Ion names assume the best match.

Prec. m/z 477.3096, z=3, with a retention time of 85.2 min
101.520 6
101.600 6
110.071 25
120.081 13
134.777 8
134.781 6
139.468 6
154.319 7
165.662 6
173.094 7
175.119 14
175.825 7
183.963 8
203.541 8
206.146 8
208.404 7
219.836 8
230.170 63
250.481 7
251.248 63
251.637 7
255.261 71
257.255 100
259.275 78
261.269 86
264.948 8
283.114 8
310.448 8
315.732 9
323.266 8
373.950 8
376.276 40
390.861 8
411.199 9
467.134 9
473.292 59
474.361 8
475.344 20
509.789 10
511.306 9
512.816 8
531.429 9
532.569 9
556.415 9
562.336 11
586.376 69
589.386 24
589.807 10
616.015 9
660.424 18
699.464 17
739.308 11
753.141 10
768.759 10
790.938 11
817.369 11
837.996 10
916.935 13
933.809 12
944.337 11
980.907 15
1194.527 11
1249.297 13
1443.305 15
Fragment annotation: y1 = 376.276 | y2 = 475.344 | y3 = 589.386 | y4 = 660.424 | b2 = 473.292 | b3 = 586.376 | b4 = 699.464 | tag ion = 230.170
Peptide call: K[TMT6plex]DLLAANVK[TMT6plex], probability 95%
Chemical formula: C59[13C]8H118N14[15N]2O17
Matched intensity: 26%
Precursor neutral mass: 1428.907 Da
Order not shown by the fragments: K1-D2

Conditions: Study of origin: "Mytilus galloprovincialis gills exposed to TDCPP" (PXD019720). Source organism: Mytilus galloprovincialis. The sample: run type: fraction series; material: gills; mixed conditions: control, solvent control (acetone) and TDCPP 10 µg/L at 7 and 28 days; extract: high pH reversed-phase peptide fraction; fraction: fraction 5. Proteins were cut into peptides with trypsin. The peptides were measured on LTQ Orbitrap Elite.